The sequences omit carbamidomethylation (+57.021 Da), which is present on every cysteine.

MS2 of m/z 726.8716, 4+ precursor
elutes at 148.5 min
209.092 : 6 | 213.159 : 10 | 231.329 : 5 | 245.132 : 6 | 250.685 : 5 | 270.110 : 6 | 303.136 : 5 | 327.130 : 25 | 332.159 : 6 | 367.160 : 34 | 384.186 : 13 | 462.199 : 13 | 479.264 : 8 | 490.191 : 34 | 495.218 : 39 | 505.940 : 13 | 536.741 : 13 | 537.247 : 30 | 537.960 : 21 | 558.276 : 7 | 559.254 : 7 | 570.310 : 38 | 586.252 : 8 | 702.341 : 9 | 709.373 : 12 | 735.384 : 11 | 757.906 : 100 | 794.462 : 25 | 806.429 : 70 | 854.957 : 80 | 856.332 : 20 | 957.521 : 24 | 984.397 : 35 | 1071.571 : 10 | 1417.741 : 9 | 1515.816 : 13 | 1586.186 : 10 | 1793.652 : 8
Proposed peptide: LVPDNYPPGDQPPPPSYIYGAQHLLR (probable)
Modified residues: none
Molecular formula: C135H198N34O38
Interpreted peaks:
b2 213.159
internal-PDN 327.130
internal-PPGD 367.160
y8(2+) 479.264
internal-PDNY 490.191
internal-PPGDQ 495.218
y14(3+) 537.960
y15(3+) 570.310
b6 702.341
y12(2+) 709.373
y13(2+) 757.906
y7 794.462
y14(2+) 806.429
y15(2+) 854.957
y8 957.521
y12 1417.741

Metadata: The sample comes from Homo sapiens. The sample: strain: K562; treatment: none (nuclear proteome); extract: nuclear extract, FASP digest; method: label-free, SAX fractionation; fraction: SAX pH 5. Peptides were produced with trypsin as the protease. These are HCD spectra.